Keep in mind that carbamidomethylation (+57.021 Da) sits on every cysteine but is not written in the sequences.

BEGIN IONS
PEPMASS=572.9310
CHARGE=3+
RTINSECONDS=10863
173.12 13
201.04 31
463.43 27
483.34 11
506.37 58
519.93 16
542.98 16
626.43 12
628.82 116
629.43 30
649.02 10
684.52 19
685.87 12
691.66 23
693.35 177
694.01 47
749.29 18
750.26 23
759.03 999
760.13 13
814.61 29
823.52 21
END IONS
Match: AEMEMSLAEELNHGR
Reliability: 0.99
Bonds covered: 5 of 14 | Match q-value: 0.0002 | From protein: Fetal and adult testis-expressed transcript protein (FATE1, Q969F0) | Position in protein: 10-24 | Taxon: Homo sapiens | Measured neutral mass: 1715.771 Da
Peak identities: 759.03 is y13++ | 693.35 is y12++ | 628.82 is y11++ | 506.37 is y13+++ | 201.04 is b2 | 814.61 is y14-H2O++ | 463.43 is y8++ | 823.52 is y14++

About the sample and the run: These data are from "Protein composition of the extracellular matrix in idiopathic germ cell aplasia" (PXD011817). The sample is from Homo sapiens. Peptides were produced with trypsin as the protease. Spectra were acquired on LTQ Orbitrap. Fragments were measured at unit resolution, so match them within 0.5 m/z.